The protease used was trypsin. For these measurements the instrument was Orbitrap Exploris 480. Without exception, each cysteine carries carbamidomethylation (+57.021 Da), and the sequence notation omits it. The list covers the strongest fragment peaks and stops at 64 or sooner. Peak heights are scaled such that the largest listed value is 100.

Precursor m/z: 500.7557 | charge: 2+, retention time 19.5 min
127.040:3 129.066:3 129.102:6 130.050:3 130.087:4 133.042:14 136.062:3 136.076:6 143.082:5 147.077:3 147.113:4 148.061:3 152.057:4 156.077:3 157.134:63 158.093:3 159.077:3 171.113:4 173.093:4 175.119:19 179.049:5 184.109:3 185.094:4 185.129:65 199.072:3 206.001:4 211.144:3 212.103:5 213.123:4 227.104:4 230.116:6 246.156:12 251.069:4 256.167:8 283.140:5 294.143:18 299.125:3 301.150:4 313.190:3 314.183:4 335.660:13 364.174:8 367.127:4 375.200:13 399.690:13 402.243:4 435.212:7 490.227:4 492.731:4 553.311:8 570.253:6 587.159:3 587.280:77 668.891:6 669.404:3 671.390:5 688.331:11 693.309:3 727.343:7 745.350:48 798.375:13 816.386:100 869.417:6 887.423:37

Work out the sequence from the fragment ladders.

The neutral mass is 999.497 Da for the 2+ precursor at m/z 500.7557.

y fragments, read from the C-terminus, starting with one water and one proton (19.018):
y1 175.119: +156.101 = R
y2 246.156: +71.037 = A
y3 375.200: +129.044 = E
y4 490.227: +115.027 = D
y5 587.280: +97.053 = P
y6 688.331: +101.051 = T
y7 745.350: +57.019 = G
y8 816.386: +71.036 = A
y9 887.423: +71.037 = A
Subtracting the last y ion from MH+: 113.08 = L/I

b ladder as read from the N-terminus, with a proton (1.007) as the base:
b2 185.129: +184.122 = perhaps A + L/I (order unknown)
b3 256.167: +71.038 = A
b4 313.190: +57.023 = G

This spectrum was matched to LAAGTPDEAR, which has a computed mass of 999.499 Da. The steps do not tell L from I, so the letters chosen there are not shown by the ladders.

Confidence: high
Fragment annotation: 175.12 y1 | 246.16 y2 | 375.20 y3 | 490.23 y4 | 587.28 y5 | 294.14 y5²⁺ | 688.33 y6 | 745.35 y7 | 816.39 y8 | 887.42 y9 | 185.13 b2 | 256.17 b3 | 313.19 b4 | 158.09 y1-NH3 | 570.25 y5-NH3 | 335.66 y6-H2O²⁺ | 727.34 y7-H2O | 364.17 y7-H2O²⁺ | 798.38 y8-H2O | 399.69 y8-H2O²⁺ | 869.42 y9-H2O | 435.21 y9-H2O²⁺ | 157.13 a2 | 129.07 internal-AG | 143.08 internal-AA | 159.08 internal-GT | 301.15 internal-AAGT